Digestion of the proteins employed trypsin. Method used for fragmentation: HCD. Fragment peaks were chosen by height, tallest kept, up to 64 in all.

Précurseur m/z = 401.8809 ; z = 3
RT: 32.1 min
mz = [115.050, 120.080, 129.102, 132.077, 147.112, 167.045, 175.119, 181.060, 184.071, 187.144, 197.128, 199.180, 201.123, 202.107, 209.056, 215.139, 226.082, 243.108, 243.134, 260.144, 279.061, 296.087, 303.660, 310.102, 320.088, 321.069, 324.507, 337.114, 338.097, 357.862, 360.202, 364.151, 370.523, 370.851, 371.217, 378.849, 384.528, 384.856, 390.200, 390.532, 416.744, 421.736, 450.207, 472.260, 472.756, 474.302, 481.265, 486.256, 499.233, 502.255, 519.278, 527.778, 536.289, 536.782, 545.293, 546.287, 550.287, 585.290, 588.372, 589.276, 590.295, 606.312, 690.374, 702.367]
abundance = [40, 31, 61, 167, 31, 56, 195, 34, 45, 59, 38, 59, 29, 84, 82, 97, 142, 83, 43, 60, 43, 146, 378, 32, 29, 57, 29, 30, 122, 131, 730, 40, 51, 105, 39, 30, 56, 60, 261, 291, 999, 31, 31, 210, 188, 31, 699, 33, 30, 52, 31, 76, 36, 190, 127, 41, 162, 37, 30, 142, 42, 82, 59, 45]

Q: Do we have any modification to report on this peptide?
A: No, none.

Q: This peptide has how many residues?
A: The peptide is 10 residues long.

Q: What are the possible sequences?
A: NQELLSMGRR [0.99]

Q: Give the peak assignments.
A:
- y1, 175.12
- int. LS, 201.12
- int. EL-CO, 215.14
- b2-NH3, 226.08
- b2, 243.11
- int. EL, 243.13
- y4(2+), 260.14
- y5(2+), 303.66
- y6(2+), 360.20
- y3-NH3, 371.22
- y7(2+), 416.74
- y8-H2O(2+), 472.26
- y8-NH3(2+), 472.76
- y8(2+), 481.27
- y4-NH3, 502.26
- y4, 519.28
- y9-H2O(2+), 536.29
- y9-NH3(2+), 536.78
- y9(2+), 545.29
- y5, 606.31
- y6-NH3, 702.37

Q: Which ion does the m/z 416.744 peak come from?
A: The signal at m/z 416.744 is annotated y7(2+): the last 7 residues (LLSMGRR), charge 2+.

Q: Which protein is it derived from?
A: Nephrocystin-3 (NPHP3, Q7Z494), residues 106 to 115.

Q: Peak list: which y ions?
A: y1, y4, y5, y6, y7, y8 and y9.